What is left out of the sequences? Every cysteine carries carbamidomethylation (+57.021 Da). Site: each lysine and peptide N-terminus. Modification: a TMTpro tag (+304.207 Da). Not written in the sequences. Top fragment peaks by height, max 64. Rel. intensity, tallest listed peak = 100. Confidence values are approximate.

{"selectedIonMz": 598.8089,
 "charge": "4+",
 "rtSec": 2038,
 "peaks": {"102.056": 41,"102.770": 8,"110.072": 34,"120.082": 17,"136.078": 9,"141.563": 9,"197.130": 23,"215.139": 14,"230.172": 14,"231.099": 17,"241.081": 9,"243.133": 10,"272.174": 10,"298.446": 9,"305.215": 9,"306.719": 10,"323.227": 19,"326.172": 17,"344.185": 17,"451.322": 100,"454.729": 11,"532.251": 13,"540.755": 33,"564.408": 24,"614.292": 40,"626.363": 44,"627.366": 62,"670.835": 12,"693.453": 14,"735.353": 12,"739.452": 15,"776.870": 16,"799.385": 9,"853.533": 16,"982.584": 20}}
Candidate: YDTDHSGFIETEELK (prob. 90%)
Chemical formula: C94[13C]14H164N20[15N]4O36; Calculated mass: 2391.2091 Da; Backbone bonds with an ion: 8 of 14; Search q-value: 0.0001; Protein's organism: Mus musculus
Identified fragments: 102.06: imm(E); 110.07: imm(H); 120.08: imm(F); 136.08: imm(Y); 231.10: internal ET; 305.22: tag ion; 326.17: internal IET-H2O; 344.19: internal IET; 451.32: y1; 540.76: b7 2+; 564.41: y2; 614.29: b8 2+; 670.84: b9 2+; 693.45: y3; 735.35: b10 2+; 776.87: b11-H2O 2+; 799.39: b4

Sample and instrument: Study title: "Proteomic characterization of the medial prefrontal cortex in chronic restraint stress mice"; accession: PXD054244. Species: Mus musculus. Experimental condition: material: medial prefrontal cortex. The digest was prepared with trypsin. The peptides were measured on Orbitrap Fusion Lumos.